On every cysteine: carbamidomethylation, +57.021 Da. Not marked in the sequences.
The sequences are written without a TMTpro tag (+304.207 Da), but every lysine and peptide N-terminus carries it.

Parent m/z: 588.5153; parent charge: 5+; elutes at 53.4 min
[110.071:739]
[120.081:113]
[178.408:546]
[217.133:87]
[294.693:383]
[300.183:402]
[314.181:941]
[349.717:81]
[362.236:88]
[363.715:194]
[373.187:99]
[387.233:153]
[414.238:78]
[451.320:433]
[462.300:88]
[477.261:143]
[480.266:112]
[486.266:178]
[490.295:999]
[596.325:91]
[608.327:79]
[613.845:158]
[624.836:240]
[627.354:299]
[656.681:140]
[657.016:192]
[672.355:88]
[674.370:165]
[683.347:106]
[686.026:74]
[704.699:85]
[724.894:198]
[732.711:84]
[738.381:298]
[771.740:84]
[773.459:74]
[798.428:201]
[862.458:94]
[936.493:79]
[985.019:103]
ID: GQHVTGSPFQFTVGPLGEGGAHK + a sodium ion in place of a proton (+21.982 Da) (site open)
ID confidence: 90%
Organism: Homo sapiens | Neutral mass: 2937.540 Da
Marked peaks:
[110.071:739] (Imm-H)
[120.081:113] (Imm-F)
[178.408:546] (unknown)
[217.133:87] (unknown)
[294.693:383] (y2++)
[300.183:402] (unknown)
[314.181:941] (b3++)
[349.717:81] (unknown)
[362.236:88] (b1)
[363.715:194] (b4++)
[373.187:99] (int PFQ)
[387.233:153] (y5++)
[414.238:78] (b5++)
[451.320:433] (y1)
[462.300:88] (a2)
[477.261:143] (b7-H2O++)
[480.266:112] (unknown)
[486.266:178] (b7++)
[490.295:999] (b2)
[596.325:91] (y9++)
[608.327:79] (b9++)
[613.845:158] (unknown)
[624.836:240] (y10++)
[627.354:299] (b3)
[656.681:140] (y16+++)
[657.016:192] (y16+++ M+1)
[672.355:88] (b10++)
[674.370:165] (y11++)
[683.347:106] (unknown)
[686.026:74] (unknown)
[704.699:85] (y18+++)
[724.894:198] (y12++)
[732.711:84] (unknown)
[738.381:298] (y19+++)
[771.740:84] (unknown)
[773.459:74] (y5)
[798.428:201] (y13++)
[862.458:94] (y14++)
[936.493:79] (unknown)
[985.019:103] (unknown)

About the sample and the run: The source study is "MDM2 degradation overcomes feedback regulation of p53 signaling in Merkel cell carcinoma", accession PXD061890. The sample was taken from Homo sapiens. Protease for the digest: trypsin. These are HCD spectra acquired on Orbitrap Fusion Lumos.